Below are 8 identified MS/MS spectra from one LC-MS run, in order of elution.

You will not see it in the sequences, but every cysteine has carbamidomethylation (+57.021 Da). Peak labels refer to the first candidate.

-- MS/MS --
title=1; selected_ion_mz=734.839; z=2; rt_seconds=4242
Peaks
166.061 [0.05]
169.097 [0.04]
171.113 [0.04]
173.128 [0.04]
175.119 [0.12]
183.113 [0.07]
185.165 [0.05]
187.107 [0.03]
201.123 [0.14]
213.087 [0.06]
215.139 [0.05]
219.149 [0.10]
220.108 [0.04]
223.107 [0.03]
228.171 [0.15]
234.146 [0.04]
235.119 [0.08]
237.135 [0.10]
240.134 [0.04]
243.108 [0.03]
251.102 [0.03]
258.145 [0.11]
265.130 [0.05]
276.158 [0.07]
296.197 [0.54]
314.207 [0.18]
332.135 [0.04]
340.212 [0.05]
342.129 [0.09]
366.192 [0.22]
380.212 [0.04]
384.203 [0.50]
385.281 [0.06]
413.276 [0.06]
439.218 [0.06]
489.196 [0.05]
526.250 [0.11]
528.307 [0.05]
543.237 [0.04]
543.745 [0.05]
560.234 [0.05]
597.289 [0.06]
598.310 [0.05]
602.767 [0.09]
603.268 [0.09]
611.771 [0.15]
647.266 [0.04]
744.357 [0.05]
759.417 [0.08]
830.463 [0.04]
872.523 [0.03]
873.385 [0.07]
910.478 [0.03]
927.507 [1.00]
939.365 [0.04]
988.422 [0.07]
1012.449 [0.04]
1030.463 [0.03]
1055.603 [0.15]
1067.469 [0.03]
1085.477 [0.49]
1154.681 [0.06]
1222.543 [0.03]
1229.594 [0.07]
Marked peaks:
276.158  y2
439.218  y3
526.250  y4
597.289  y5
744.357  y6
873.385  y7
988.422  y8
1085.477  y9
543.237  y9^2
1222.543  y10
611.771  y10^2
384.203  b3
1030.463  b9
258.145  y2-18
1067.469  y9-18
602.767  y10-18^2
603.268  y10-17^2
366.192  b3-18
1012.449  b9-18
219.149  a2
342.129  internal-PDE
489.196  internal-PDEF
560.234  internal-PDEFA
647.266  internal-PDEFAS
Proposed sequence: FVHPDEFASYEK
Posterior probability: 99%
Looks chimeric with: VTIVKPAPMATALR, charge 2, m/z 734.44; its peaks: y1 175.119, b2 201.123, b3 314.207, b4 413.276, y7 759.417, y9 927.507, y10 1055.603

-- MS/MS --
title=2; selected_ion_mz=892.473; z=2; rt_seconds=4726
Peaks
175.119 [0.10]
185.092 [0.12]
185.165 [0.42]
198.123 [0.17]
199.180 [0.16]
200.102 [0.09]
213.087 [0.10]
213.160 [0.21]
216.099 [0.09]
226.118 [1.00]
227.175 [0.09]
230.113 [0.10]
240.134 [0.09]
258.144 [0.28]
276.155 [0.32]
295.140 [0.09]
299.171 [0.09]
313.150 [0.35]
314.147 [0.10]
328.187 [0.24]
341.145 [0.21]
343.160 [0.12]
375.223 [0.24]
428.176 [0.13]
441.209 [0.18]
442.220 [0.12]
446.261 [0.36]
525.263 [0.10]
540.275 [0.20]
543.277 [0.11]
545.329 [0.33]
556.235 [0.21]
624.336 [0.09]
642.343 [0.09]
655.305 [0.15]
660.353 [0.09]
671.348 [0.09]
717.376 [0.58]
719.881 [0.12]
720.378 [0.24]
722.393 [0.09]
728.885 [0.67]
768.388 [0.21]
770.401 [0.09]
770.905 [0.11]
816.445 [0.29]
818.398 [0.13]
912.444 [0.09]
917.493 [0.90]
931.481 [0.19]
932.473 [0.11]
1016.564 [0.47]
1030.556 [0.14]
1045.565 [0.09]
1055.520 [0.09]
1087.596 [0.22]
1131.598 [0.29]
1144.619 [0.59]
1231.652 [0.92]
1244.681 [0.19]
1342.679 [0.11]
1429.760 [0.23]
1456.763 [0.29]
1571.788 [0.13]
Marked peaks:
276.155  y2
375.223  y3
446.261  y4
545.329  y5
660.353  y6
717.376  y7
816.445  y8
917.493  y9
1016.564  y10
1087.596  y11
1144.619  y12
1231.652  y13
1456.763  y15
728.885  y15^2
1571.788  y16
213.160  b2
328.187  b3
768.388  b8
258.144  y2-18
642.343  y6-18
1342.679  y14-17
671.348  y14-18^2
719.881  y15-18^2
720.378  y15-17^2
185.165  a2
185.092  internal-DP-28
198.123  internal-PQ-28
213.087  internal-DP
216.099  internal-QS
226.118  internal-PQ
295.140  internal-PQS-18
313.150  internal-PQS
341.145  internal-DPQ
343.160  internal-GDVA
428.176  internal-DPQS
441.209  internal-PQSGA
540.275  internal-PQSGAV
Proposed sequence: LVDPQSGAVTVGDVAVEK
Posterior probability: 99%

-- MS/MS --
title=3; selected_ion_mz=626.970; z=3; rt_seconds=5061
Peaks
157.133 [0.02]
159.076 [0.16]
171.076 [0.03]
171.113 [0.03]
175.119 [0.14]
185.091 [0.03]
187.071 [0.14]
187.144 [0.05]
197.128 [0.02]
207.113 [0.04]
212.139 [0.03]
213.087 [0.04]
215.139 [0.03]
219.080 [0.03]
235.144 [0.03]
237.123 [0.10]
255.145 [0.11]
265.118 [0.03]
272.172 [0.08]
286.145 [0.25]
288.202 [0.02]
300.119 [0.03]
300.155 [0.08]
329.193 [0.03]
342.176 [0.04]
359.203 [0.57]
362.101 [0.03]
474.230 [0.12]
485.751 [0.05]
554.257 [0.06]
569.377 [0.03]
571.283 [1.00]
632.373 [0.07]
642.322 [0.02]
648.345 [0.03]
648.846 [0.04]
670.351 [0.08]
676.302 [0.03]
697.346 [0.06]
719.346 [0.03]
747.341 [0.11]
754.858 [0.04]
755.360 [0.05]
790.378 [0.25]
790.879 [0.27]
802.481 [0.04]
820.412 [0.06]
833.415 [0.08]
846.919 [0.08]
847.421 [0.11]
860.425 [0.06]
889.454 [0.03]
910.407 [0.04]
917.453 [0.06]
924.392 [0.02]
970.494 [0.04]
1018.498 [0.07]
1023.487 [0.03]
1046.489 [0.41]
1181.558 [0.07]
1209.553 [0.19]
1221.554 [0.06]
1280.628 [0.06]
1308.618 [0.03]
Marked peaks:
175.119  y1
272.172  y2
359.203  y3
474.230  y4
571.283  y5
286.145  y5^2
670.351  y6
833.415  y7
697.346  y12^2
754.858  y13^2
790.378  y14^2
846.919  y15^2
187.071  b2
300.155  b3
642.322  b6
917.453  b9
1046.489  b10
1209.553  b11
1308.618  b12
255.145  y2-17
342.176  y3-17
554.257  y5-17
159.076  a2
889.454  a9
1018.498  a10
1181.558  a11
1280.628  a12
185.091  internal-SP
197.128  internal-VP
213.087  internal-PD
300.119  internal-PDS
755.360  y13^2 iso1
790.879  y14^2 iso1
847.421  y15^2 iso1
Proposed sequence: DAIADRFGAEYVPDSPR
Posterior probability: 99%

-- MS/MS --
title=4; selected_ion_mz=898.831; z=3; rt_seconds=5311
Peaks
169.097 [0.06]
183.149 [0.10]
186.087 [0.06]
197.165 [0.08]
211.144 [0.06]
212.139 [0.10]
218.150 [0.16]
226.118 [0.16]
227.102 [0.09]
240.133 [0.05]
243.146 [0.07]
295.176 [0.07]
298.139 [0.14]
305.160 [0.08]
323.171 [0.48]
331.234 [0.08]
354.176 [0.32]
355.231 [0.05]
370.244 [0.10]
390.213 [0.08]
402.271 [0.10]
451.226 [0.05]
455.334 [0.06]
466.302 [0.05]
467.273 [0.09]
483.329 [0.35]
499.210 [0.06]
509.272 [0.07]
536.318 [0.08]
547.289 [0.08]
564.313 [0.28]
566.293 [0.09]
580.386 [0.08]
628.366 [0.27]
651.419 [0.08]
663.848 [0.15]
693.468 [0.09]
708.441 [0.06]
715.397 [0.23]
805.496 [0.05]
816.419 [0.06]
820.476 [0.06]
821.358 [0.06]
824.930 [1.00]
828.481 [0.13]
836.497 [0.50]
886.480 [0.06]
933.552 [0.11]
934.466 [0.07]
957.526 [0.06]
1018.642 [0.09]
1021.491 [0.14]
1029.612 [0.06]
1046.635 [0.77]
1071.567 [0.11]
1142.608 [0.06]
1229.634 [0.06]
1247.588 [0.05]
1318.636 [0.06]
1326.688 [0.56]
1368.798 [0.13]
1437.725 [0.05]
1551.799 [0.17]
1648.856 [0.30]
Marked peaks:
218.150  y2
331.234  y3
402.271  y4
628.366  y6
715.397  y7
828.481  y8
957.526  y9
1071.567  y10
1142.608  y11
1229.634  y12
1326.688  y13
663.848  y13^2
1551.799  y15
1648.856  y16
824.930  y16^2
370.244  b3
483.329  b4
580.386  b5
651.419  b6
708.441  b7
836.497  b8
933.552  b9
1046.635  b10
1368.798  b13
1437.725  y14-17
816.419  y16-17^2
240.133  b2-17
466.302  b4-17
1029.612  b10-17
455.334  a4
1018.642  a10
169.097  internal-PA
183.149  internal-IP-28
186.087  internal-GQ
211.144  internal-IP
226.118  internal-QP
227.102  internal-PE
298.139  internal-PEA
323.171  internal-PPQ
354.176  internal-PAGQ
355.231  internal-QII
451.226  internal-PAGQP
564.313  internal-PAGQPL
Proposed sequence: KQIIPAGQPLPPQPSANEISPEALAK
Posterior probability: 99%

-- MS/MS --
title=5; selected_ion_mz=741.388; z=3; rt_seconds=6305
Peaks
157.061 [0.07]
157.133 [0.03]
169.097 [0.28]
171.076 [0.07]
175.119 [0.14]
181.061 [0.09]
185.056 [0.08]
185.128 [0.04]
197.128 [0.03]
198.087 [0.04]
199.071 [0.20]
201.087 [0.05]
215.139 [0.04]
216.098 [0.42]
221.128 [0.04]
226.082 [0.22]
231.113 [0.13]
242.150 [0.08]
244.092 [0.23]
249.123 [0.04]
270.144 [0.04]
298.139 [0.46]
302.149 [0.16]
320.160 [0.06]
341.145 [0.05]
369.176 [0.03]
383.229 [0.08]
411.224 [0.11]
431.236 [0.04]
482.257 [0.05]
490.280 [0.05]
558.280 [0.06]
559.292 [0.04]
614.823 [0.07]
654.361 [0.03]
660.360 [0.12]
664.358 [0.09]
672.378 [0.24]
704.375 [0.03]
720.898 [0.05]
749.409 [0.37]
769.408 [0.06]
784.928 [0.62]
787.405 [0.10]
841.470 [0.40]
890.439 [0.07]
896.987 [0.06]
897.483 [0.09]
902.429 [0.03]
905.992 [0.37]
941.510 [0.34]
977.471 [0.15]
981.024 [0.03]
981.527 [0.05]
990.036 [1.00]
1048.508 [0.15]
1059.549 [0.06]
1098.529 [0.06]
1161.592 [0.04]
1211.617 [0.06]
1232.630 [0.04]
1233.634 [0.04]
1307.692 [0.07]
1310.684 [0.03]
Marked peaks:
175.119  y1
431.236  y4
559.292  y5
672.378  y6
787.405  y7
902.429  y8
558.280  y10^2
614.823  y11^2
664.358  y12^2
720.898  y13^2
749.409  y14^2
784.928  y15^2
841.470  y16^2
905.992  y17^2
941.510  y18^2
990.036  y19^2
660.360  y19^3
244.092  b2
341.145  b3
1098.529  y10-17
1211.617  y11-17
1310.684  y12-17
896.987  y17-18^2
897.483  y17-17^2
981.024  y19-18^2
981.527  y19-17^2
226.082  b2-18
216.098  a2
157.133  internal-IA-28
169.097  internal-PA
185.128  internal-IA
201.087  internal-AE
242.150  internal-LQ
298.139  internal-EPA
411.224  internal-PAEI
482.257  internal-PAEIA
Proposed sequence: NEPAEIAGLVLGRDDLQGAQR
Posterior probability: 99%

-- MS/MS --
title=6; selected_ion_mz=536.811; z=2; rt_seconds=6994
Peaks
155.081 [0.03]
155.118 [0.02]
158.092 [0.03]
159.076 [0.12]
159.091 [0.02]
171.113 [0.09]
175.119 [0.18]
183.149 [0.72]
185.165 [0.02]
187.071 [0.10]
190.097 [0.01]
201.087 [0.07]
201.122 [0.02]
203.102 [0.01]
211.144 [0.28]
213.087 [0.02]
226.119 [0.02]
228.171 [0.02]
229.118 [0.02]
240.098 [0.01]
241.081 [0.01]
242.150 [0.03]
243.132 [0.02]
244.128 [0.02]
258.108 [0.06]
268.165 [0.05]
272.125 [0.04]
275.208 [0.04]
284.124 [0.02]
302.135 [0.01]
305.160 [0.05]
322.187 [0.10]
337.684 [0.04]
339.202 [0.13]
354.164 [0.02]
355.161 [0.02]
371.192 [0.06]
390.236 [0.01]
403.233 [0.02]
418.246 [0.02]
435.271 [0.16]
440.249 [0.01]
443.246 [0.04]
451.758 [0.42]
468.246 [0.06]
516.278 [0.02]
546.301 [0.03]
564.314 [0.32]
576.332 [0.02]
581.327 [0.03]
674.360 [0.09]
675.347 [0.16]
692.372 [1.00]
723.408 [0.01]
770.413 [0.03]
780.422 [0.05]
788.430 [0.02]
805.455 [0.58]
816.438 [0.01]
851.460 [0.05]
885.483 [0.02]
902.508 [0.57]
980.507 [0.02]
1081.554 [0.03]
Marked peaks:
175.119  y1
322.187  y2
435.271  y3
564.314  y4
692.372  y5
805.455  y6
403.233  y6^2
902.508  y7
451.758  y7^2
171.113  b2
268.165  b3
158.092  y1-17
305.160  y2-17
418.246  y3-17
546.301  y4-18
674.360  y5-18
675.347  y5-17
337.684  y5-18^2
788.430  y6-17
885.483  y7-17
443.246  y7-17^2
183.149  internal-LP-28
211.144  internal-LP
240.098  internal-QE-18
242.150  internal-LQ
243.132  internal-EL
258.108  internal-QE
339.202  internal-PLQ
371.192  internal-LQE
468.246  internal-PLQE
581.327  internal-PLQEL
Proposed sequence: GLPLQELFR
Posterior probability: 99%

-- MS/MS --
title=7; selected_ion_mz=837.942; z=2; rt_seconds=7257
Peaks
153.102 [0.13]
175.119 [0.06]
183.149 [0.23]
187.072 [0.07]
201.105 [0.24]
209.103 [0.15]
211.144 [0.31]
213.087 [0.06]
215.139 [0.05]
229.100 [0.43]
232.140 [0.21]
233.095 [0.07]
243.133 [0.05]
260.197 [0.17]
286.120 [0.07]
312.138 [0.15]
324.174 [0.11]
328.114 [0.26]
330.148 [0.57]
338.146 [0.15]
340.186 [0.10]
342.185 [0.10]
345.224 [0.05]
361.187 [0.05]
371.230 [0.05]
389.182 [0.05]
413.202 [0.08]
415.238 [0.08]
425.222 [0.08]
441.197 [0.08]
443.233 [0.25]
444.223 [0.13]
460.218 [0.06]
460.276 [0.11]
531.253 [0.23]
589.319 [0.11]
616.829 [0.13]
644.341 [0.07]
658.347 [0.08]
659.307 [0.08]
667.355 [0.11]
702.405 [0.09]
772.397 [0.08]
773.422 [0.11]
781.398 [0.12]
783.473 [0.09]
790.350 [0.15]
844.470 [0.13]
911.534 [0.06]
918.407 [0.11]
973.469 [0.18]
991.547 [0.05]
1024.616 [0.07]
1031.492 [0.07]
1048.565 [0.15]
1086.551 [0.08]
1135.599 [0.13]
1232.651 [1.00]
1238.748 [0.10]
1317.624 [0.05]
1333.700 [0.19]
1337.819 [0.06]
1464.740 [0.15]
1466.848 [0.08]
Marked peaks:
260.197  y2
460.276  y4
589.319  y5
702.405  y6
844.470  y8
991.547  y9
1048.565  y10
1135.599  y11
1232.651  y12
616.829  y12^2
1333.700  y13
667.355  y13^2
1464.740  y14
781.398  y15^2
211.144  b2
342.185  b3
443.233  b4
371.230  y3-18
658.347  y13-18^2
772.397  y15-18^2
324.174  b3-18
425.222  b4-18
183.149  a2
415.238  a4
201.105  internal-PM-28
215.139  internal-LE-28
229.100  internal-PM
233.095  internal-MT
243.133  internal-LE
312.138  internal-PMT-18
330.148  internal-PMT
389.182  internal-PSGF
460.218  internal-PSGFA
Proposed sequence: IPMTPSGFAALEAELK
Posterior probability: 99%
Looks chimeric with: EGIPDDIPLELGTQLQMQSPDGR, charge 3, m/z 837.08; its peaks: y1 175.119, b2 187.072, y2 232.140, y4 444.223, y5 531.253, y6 659.307, y7 790.350, y8 918.407, y9 1031.492, y12 1317.624

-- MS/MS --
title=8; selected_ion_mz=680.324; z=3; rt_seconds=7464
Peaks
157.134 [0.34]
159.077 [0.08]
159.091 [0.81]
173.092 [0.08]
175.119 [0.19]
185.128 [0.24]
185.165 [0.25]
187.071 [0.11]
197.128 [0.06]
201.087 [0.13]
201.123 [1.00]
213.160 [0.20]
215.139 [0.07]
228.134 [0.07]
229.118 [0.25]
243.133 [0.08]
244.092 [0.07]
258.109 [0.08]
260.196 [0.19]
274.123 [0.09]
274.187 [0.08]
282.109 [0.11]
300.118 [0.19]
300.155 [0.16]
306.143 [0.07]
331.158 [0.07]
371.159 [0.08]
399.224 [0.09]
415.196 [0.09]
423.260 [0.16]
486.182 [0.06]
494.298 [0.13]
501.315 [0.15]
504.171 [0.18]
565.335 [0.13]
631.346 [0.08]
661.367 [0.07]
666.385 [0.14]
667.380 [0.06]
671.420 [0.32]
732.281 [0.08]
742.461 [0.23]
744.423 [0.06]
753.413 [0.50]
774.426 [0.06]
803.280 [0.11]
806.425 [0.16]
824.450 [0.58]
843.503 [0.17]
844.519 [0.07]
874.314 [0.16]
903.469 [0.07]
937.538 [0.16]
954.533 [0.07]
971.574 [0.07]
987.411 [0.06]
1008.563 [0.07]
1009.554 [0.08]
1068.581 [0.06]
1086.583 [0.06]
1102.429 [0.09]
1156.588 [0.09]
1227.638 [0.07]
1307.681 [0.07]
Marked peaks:
260.196  y2
423.260  y3
494.298  y4
565.335  y5
666.385  y6
753.413  y7
824.450  y8
937.538  y9
1008.563  y10
1307.681  y13
229.118  b2
415.196  b3
732.281  b6
1102.429  b10
201.123  a2
157.134  internal-AL-28
159.077  internal-AS
173.092  internal-TA
185.128  internal-AL
187.071  internal-DA
282.109  internal-DPS-18
300.118  internal-DPS
300.155  internal-DAL
306.143  internal-AAY
331.158  internal-ASTA
504.171  internal-WSDD
159.091  immonium W
Proposed sequence: DIWSDDPSDALASTAAYLK
Posterior probability: 99%
Looks chimeric with: VLADLEGANADQTAGINIVR, charge 3, m/z 680.69; its peaks: y1 175.119, b2 213.160, y2 274.187, b4 399.224, y4 501.315, y6 671.420, y7 742.461, y8 843.503, y10 1086.583

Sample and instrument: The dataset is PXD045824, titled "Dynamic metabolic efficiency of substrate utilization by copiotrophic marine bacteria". The study covers Alteromonas macleodii and Ruegeria pomeroyi DSS-3. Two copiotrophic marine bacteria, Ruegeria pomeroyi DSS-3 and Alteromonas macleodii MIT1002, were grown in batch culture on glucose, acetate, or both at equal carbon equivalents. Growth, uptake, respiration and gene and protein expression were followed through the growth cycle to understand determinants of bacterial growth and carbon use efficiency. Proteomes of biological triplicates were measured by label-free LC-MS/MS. The sample: strain: DSS-3; material: cells; medium: glucose + acetate. Digestion was done with trypsin. The experiment used Orbitrap Fusion as its mass spectrometer.